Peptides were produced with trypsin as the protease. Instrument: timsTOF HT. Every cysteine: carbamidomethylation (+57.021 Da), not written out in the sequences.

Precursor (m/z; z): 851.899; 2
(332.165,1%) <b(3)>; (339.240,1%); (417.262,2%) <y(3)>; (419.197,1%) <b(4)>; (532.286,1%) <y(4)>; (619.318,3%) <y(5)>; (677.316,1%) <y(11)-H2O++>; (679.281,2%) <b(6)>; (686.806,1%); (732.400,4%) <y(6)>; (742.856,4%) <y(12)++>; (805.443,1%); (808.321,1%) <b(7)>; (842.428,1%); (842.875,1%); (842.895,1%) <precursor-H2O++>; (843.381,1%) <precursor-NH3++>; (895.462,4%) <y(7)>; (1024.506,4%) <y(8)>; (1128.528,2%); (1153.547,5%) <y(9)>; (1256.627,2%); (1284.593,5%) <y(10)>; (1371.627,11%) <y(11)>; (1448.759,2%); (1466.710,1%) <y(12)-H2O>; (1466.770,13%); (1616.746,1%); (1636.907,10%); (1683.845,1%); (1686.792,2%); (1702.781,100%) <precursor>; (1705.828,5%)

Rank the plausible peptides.
SMISMEEYLSDKNR - 99%

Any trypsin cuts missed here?
The sequence shows 1: after K12.